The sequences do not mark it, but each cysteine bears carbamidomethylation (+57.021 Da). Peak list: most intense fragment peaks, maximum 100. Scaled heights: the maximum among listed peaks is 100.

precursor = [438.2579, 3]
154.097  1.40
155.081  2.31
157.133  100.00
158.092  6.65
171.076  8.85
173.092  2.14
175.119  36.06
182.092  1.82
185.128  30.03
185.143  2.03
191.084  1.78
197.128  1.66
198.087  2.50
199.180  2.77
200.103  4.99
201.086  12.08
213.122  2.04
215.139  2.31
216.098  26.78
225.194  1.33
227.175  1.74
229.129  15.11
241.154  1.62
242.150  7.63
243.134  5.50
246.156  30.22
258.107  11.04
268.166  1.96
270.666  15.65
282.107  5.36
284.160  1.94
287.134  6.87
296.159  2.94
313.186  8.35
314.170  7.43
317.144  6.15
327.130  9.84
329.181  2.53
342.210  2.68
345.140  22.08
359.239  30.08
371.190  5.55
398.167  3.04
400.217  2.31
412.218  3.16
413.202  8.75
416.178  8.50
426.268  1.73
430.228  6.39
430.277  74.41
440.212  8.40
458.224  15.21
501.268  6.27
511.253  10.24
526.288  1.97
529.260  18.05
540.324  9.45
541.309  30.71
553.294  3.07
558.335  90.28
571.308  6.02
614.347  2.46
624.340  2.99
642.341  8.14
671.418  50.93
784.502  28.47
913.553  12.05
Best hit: AISGAELLQAIAR (prob. 99%)
Modified residues: none | Formula: C57H101N17O18 | Theoretical neutral mass: 1311.7510 Da | Share of listed intensity explained: 83% | Bonds covered: 10 of 12 | Organism: Ruegeria pomeroyi | Precursor neutral mass: 1311.752 Da
Ion assignments: 157.133 a2+, 158.092 y1-NH3+, 173.092 internal AE-CO, 175.119 y1+, 185.128 b2+, 198.087 internal SGA-H2O, 199.180 internal LL-CO, 200.103 internal QA, 201.086 internal AE, 215.139 internal EL-CO, 216.098 internal SGA, 227.175 internal LL, 229.129 y2-NH3+, 242.150 internal LQ, 243.134 internal EL, 246.156 y2+, 258.107 internal GAE, 296.159 internal AEL-H2O, 313.186 internal LQA, 314.170 internal AEL, 329.181 b4+, 342.210 y3-NH3+, 345.140 internal SGAE, 359.239 y3+, 371.190 internal GAEL, 400.217 b5+, 426.268 internal LLQA, 430.277 y4+, 501.268 a6+, 511.253 b6-H2O+, 529.260 b6+, 541.309 y5-NH3+, 558.335 y5+, 614.347 a7+, 624.340 b7-H2O+, 642.341 b7+, 671.418 y6+, 784.502 y7+, 913.553 y8+

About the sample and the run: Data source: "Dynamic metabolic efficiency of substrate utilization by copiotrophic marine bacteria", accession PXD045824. Organisms in this study: Alteromonas macleodii and Ruegeria pomeroyi DSS-3. Digest: trypsin. Recorded on Orbitrap Fusion.